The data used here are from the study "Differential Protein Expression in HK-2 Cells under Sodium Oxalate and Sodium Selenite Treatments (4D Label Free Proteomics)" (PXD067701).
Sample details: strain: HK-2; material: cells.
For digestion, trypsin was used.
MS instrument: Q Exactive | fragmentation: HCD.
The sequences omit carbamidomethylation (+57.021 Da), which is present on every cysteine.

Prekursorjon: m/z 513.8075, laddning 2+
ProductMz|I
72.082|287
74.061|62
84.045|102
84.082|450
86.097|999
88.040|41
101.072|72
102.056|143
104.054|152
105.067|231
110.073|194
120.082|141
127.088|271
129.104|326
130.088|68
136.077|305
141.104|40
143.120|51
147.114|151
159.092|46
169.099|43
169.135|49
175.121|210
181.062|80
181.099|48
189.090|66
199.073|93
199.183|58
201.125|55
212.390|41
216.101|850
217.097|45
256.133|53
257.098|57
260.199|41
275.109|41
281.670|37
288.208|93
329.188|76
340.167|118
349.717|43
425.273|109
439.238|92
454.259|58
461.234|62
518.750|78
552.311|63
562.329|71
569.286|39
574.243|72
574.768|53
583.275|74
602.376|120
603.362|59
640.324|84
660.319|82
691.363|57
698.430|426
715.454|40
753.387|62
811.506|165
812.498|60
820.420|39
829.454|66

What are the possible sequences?
SQLPNQVLK
Est. probability: 90%
Close rivals: none found

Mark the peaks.
V immonium (72.082) | Q-NH3 immonium (84.045) | K-NH3 immonium (84.082) | L/I immonium (86.097) | Q immonium (101.072) | y1-H2O (129.104) | y1-NH3 (130.088) | y1 (147.114) | b2-NH3 (199.073) | b2 (216.101) | y2 (260.199) | b3 (329.188) | internal PNQ (340.167) | y6²⁺ (349.717) | internal PNQV (439.238) | y6 (698.430) | y7 (811.506)

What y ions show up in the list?
y1, y2, y6 and y7.